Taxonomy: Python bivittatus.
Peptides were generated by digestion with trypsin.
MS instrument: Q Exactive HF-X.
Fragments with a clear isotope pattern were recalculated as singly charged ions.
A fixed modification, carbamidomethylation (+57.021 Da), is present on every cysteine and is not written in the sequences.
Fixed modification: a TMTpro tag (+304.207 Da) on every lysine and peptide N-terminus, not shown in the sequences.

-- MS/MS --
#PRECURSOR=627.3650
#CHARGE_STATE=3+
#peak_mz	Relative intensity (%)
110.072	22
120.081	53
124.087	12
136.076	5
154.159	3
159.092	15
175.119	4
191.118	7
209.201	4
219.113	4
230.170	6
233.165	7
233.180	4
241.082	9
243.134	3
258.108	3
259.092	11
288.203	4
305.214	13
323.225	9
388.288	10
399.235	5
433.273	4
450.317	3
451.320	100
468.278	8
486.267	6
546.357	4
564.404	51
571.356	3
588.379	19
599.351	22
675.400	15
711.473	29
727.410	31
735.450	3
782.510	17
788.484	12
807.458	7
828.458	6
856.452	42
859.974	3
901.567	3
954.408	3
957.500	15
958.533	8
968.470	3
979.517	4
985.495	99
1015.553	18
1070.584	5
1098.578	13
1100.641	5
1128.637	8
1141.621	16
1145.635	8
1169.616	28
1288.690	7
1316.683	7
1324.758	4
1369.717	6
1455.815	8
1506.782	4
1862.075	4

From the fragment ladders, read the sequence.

For precursor m/z 627.3650 and charge 3+: neutral mass 1879.073 Da.

y-ion series, C-terminus onward, starting at 19.018 (water plus a proton):
y1 451.320: +432.302 = K(+304.21)
y2 588.379: +137.059 = H
y3 735.450: +147.071 = F
y5 979.517: +244.067 = a gap that may be D + E (this step gives no order)
The whole peptide (MH+) lies 900.56 above the last y ion, matching a stretch that the mass alone does not identify

Series: b; read from: N-terminus; start: a proton (1.007):
b1 433.273: +432.266 = Q with the terminal +304.21
b2 546.357: +113.084 = L/I
b3 675.400: +129.043 = E
b4 788.484: +113.084 = L/I
b5 901.567: +113.083 = L/I
b7 1145.635: +244.068 = a gap that may be D + E (this step gives no order)
MH+ less water exceeds the last b ion by 716.43, corresponding to a stretch that the mass alone does not identify

Putting the steps together: QLELL<gap 244.068>FHK. This is not a full sequence. Any L could be I.

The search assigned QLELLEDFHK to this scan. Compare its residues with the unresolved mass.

244.068 Da is ED, whose residues add up to 244.070.
Whole peptide: calculated 1879.070 Da, measured 1879.073.

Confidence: 0.99
Matched peaks:
| m/z | ion |
|---|---|
| 110.07 | immonium H |
| 120.08 | immonium F |
| 305.21 | whole tag |
| 433.27 | b1 |
| 451.32 | y1 |
| 546.36 | b2 |
| 571.36 | y2-NH3 |
| 588.38 | y2 |
| 675.40 | b3 |
| 735.45 | y3 |
| 788.48 | b4 |
| 901.57 | b5 |
| 979.52 | y5 |
| 1145.64 | b7 |